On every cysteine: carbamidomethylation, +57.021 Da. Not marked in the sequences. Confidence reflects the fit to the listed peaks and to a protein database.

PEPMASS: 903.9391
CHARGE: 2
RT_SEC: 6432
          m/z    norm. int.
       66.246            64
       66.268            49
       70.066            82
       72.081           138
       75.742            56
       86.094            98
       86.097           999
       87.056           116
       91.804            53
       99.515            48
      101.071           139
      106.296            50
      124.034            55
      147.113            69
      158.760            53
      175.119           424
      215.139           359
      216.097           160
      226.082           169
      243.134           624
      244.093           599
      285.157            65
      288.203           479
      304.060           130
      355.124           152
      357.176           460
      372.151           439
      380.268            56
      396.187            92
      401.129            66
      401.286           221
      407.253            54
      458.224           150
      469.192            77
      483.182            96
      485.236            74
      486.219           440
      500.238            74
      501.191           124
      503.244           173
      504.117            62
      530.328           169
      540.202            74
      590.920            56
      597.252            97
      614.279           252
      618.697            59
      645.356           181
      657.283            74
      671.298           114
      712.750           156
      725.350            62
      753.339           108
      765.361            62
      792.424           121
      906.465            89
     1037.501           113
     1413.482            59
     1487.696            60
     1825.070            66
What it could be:
- IENEQGVMNFDEILR, very strong, 99%
Mods: none; Formula: C77H123N21O27S; Intensity explained: 75%; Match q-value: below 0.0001; Organism: Cryptococcus neoformans; Measured neutral mass: 1805.864 Da
Interpreted peaks: {"72.081": "imm(V)", "86.097": "imm(L/I)", "87.056": "imm(N)", "101.071": "imm(Q)", "175.119": "y1", "215.139": "a2", "216.097": "int EN-CO", "226.082": "int EN-H2O", "243.134": "b2", "244.093": "int EN", "285.157": "int QGV", "288.203": "y2", "357.176": "b3", "372.151": "int NEQ", "401.286": "y3", "458.224": "a4", "469.192": "b4-NH3", "486.219": "b4", "501.191": "int ENEQ", "530.328": "y4", "597.252": "b5-NH3", "614.279": "b5", "645.356": "y5", "671.298": "b6", "753.339": "b7-NH3", "792.424": "y6", "906.465": "y7", "1037.501": "y8"}

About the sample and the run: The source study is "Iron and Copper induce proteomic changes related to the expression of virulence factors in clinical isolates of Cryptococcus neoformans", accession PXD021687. Sample origin: Cryptococcus neoformans VNI. Cells were broken by bead beating in lysis buffer and the cytoplasmic extract was cleaned on a concentrator gel. Proteins were reduced, alkylated and digested in-gel with trypsin. Label-free nanoLC-MS/MS was run on an EASY-nLC1000 with a Q Exactive HF. Recorded for this sample: strain: clinical isolate 2807 (VNI); material: cytoplasmic protein extract of yeast cells; medium: minimal medium. Protease used: trypsin. Instrument for these spectra: Q Exactive HF.